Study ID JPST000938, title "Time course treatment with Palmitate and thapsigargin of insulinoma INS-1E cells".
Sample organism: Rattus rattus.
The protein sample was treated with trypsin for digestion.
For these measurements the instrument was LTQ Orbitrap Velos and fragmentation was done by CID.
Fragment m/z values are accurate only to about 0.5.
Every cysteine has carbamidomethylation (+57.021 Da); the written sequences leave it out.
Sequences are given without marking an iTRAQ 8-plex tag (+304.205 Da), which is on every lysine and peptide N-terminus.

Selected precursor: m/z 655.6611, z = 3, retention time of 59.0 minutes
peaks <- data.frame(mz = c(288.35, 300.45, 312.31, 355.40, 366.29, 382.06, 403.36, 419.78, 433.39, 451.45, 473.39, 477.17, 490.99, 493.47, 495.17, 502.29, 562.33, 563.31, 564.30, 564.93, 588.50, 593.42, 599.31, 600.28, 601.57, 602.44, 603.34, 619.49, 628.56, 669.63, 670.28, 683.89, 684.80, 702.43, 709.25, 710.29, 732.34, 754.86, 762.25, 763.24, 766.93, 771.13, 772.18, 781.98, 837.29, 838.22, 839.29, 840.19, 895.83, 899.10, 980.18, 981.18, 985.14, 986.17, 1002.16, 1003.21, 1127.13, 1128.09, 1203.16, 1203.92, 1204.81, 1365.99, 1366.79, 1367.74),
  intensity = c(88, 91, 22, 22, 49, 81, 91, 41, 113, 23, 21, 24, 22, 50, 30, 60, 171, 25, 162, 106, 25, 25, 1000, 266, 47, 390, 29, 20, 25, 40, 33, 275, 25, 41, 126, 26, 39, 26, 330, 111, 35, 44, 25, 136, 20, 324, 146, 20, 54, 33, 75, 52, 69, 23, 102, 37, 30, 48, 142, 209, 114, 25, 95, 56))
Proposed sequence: QEFEFW(diox)YPVDLR (prob. 0.90)
Chemical formula: C86[13C]7H129N20[15N]O26 | Calculated mass: 1963.9623 Da | Error: -0.4 ppm | Bonds covered: 11 of 11 | Residues whose order the peaks leave open: none
Assignments: 288.35 [y2], 300.45 [y5^2+], 382.06 [y6^2+], 403.36 [y3], 433.39 [b1], 490.99 [y7^2+], 502.29 [y4], 562.33 [b2], 563.31 [b2 iso1], 564.30 [y8^2+], 593.42 [b6-H2O^2+], 599.31 [y5], 600.28 [y5 iso1], 602.44 [b6^2+], 683.89 [b7^2+], 702.43 [y10^2+], 709.25 [b3], 710.29 [b3 iso1], 732.34 [b8^2+], 762.25 [y6], 763.24 [y6 iso1], 766.93 [y11^2+], 781.98 [b9^2+], 838.22 [b4], 839.29 [b4 iso1], 895.83 [b11^2+], 1366.79 [b7], 1367.74 [b7 iso1]